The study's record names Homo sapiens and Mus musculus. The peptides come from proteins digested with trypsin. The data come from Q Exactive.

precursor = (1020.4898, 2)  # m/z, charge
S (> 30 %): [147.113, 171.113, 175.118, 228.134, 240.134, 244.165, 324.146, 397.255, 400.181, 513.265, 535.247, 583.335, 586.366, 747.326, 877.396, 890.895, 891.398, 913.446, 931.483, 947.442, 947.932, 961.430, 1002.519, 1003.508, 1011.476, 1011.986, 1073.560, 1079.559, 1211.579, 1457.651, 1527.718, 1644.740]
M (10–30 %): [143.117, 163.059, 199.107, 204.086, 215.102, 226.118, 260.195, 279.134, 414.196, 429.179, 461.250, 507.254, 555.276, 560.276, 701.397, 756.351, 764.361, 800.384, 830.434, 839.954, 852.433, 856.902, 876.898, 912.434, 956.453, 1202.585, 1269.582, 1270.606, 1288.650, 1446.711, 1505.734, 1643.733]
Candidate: VDINAPDVDVQGPDWHLK with a sodium ion in place of a proton (+21.982 Da) (unlocalised), 90%
Fragment ions: 147.113 = y1, 215.102 = b2, 228.134 = internal-IN, 260.195 = y2, 324.146 = internal-WH, 397.255 = y3, 400.181 = internal-DVQG, 414.196 = internal-DINA, 513.265 = b5, 583.335 = y4, 747.326 = b7, 764.361 = y13(2+), 852.433 = y7, 856.902 = y15(2+), 890.895 = b16(2+), 891.398 = b16(2+) isotope, 913.446 = y16(2+), 947.442 = b17(2+), 961.430 = b9, 1011.476 = prec-H2O(2+), 1011.986 = prec-NH3(2+), 1079.559 = y9, 1457.651 = b14, 1527.718 = y13, 1643.733 = b15, 1644.740 = b15 isotope